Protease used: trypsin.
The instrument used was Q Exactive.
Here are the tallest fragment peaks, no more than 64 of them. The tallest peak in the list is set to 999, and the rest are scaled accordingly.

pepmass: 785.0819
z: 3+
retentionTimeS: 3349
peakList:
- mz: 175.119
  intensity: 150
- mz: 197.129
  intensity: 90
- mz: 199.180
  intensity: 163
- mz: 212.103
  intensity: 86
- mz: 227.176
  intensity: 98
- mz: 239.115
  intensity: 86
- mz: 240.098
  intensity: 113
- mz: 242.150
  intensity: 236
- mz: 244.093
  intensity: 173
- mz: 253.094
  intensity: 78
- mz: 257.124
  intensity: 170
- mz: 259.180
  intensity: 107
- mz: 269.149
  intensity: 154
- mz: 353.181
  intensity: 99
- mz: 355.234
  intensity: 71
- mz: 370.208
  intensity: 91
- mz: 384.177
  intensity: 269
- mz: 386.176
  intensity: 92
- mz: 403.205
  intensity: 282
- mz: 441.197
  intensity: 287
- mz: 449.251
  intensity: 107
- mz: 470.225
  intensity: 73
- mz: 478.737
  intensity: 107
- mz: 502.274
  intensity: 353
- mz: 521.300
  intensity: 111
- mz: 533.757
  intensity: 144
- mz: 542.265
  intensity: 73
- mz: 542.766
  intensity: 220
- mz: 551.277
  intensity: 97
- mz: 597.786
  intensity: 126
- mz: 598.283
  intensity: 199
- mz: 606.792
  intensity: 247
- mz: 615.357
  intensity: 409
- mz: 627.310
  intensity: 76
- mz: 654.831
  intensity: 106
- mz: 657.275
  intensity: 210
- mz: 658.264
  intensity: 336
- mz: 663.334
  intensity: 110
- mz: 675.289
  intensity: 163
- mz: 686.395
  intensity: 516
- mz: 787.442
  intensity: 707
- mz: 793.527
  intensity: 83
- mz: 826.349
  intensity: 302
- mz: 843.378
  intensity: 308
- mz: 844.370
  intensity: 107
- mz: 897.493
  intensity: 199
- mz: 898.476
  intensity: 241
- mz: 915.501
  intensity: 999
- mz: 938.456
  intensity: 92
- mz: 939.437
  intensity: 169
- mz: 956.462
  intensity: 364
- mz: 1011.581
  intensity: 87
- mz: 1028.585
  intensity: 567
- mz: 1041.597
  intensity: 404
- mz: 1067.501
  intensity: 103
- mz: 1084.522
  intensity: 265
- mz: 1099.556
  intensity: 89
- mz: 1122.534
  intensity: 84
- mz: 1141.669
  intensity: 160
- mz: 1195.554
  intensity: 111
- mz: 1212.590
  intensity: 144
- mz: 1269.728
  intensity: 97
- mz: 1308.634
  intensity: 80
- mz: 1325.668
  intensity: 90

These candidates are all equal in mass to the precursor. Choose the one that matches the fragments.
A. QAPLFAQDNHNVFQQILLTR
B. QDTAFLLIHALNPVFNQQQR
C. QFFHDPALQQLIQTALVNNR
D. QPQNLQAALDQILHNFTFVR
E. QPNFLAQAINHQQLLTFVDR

C, QFFHDPALQQLIQTALVNNR.

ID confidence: very strong, 99%
Explained peaks: 915.501 y8, 787.442 y7, 1028.585 y9, 686.395 y6, 615.357 y5, 956.462 b8, 502.274 y4, 658.264 b5-NH3, 843.378 b7, 826.349 b7-NH3, 403.205 y3, 1084.522 b9, 606.792 b10^2, 898.476 y8-NH3, 242.150 internal-LQ, 542.766 b9^2, 657.275 b5-H2O, 598.283 b10-NH3^2, 897.493 y16^2, 257.124 internal-QQ, 939.437 b8-NH3, 199.180 internal-LI-CO, 675.289 b5, 1141.669 y10, 175.119 y1, 1212.590 b10, 533.757 b9-H2O^2, 597.786 b10-H2O^2, 1195.554 b10-NH3, 663.334 b11^2, 449.251 y8-H2O^2, 478.737 b8^2, 1067.501 b9-NH3, 227.176 internal-LI, 1269.728 y11, 938.456 b8-H2O, 386.176 y3-NH3, 370.208 internal-LQQ, 1325.668 b11, 1308.634 b11-NH3, 253.094 internal-HD, 470.225 b8-NH3^2, 355.234 internal-QLI